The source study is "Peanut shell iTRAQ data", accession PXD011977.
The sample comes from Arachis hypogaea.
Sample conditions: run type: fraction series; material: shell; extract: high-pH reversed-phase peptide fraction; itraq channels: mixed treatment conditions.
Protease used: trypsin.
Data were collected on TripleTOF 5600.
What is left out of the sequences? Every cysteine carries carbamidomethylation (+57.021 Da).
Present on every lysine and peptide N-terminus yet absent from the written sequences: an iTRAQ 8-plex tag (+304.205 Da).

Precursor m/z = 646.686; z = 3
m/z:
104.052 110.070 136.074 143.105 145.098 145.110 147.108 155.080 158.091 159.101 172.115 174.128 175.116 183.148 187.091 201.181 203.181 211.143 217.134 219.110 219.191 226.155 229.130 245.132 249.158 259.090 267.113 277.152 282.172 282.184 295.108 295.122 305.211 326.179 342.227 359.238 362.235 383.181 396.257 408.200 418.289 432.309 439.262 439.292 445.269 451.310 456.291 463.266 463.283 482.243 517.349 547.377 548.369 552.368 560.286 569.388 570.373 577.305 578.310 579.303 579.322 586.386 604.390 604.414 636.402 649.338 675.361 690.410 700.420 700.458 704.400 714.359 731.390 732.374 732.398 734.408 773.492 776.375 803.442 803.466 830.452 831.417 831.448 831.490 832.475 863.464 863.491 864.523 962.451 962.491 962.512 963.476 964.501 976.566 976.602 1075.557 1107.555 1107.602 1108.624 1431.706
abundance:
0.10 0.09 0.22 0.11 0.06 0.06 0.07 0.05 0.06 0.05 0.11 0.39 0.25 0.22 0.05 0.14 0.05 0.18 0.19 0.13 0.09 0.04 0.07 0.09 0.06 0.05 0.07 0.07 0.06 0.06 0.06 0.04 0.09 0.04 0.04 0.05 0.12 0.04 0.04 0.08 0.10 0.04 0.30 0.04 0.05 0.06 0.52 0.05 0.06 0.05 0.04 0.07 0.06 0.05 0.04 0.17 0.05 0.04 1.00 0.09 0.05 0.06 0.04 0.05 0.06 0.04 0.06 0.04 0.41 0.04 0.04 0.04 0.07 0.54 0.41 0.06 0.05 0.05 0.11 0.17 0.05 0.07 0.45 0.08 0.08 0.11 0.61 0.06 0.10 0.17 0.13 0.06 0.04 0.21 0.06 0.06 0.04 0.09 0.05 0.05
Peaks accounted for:
mz,ion
175.12,y1 +R
359.24,y3 +LA
456.29,y4 +P
569.39,y5 +L
700.42,y6 +M
863.49,y7 +Y
976.57,y8 +I
1107.60,y9 +M
362.24,b1 +G
463.28,b2 +T
578.31,b3 +D
675.36,b4 +P
732.37,b5 +G
831.45,b6 +V
962.49,b7 +M
1075.56,b8 +I
158.09,y1-NH3
229.13,y2-NH3
439.26,y4-NH3
445.27,b2-H2O
714.36,b5-H2O
155.08,int(PG)
183.15,int(LP-CO)
211.14,int(LP)
245.13,int(MI)
249.16,int(IY-CO)
277.15,int(IY)
295.11,int(YM)
104.05,imm M
136.07,imm Y
305.21,tag ion
Rank 1: GTDPGVMIYMLPLAR
How sure: confident
Elemental formula: C80[13C]7H144N21[15N]O23S2
Intensity explained: 55%
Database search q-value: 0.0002
Measured neutral mass: 1937.036 Da
Stretches of unproven order: L13-A14